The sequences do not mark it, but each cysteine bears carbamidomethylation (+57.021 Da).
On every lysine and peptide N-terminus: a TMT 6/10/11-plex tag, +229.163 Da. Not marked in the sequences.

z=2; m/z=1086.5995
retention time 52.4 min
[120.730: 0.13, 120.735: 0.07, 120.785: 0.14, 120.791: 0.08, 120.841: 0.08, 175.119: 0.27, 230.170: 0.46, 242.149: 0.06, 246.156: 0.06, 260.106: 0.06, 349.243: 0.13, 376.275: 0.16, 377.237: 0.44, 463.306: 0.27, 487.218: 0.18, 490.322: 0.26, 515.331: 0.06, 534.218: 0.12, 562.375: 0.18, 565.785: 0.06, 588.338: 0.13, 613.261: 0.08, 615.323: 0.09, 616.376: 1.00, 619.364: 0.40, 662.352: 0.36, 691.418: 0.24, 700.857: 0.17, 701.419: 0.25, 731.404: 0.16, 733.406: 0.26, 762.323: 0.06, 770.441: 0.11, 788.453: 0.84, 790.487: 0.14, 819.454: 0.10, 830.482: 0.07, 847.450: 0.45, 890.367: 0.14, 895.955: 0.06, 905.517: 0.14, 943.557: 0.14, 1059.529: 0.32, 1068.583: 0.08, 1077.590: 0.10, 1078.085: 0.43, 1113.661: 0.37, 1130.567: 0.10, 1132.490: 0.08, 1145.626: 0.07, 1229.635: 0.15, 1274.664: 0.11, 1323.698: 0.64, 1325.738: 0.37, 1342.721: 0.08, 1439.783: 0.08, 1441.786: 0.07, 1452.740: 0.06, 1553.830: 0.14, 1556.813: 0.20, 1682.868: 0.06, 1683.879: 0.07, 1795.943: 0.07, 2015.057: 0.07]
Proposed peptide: FLENNPDAVLVDTGIVAR, 99%
Mods: only the fixed ones; Molecular formula: C94[13C]4H159N24[15N]O30; Theoretical neutral mass: 2171.1789 Da; Matched intensity: 55%; Bonds covered: 14 of 17; From protein: Glycerol dehydrogenase (DQK91_18100, A0A6P1ZBV2); Organism: Oceanidesulfovibrio marinus; Order taken from the database: P6-D7, G14-V16
What each peak is:
mz,ion
175.12,y1
246.16,y2
515.33,y5
616.38,y6
731.40,y7
943.56,y9
1113.66,y11
1325.74,y13
1439.78,y14
1553.83,y15
1682.87,y16
1795.94,y17
377.24,b1
490.32,b2
619.36,b3
733.41,b4
847.45,b5
1059.53,b7
1130.57,b8
1229.64,b9
1342.72,b10
1441.79,b11
1556.81,b12
349.24,a1
819.45,a5
1077.59,precursor-H2O^2
1078.09,precursor-NH3^2
230.17,tag ion
1683.88,y16 13C

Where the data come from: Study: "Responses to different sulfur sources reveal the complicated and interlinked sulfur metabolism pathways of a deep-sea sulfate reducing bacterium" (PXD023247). Sample species: Oceanidesulfovibrio marinus. Sample details: run type: fraction series; strain: CS1; material: cells. The sample was digested using trypsin. Tandem mass spectra were obtained on Q Exactive Plus by means of HCD fragmentation.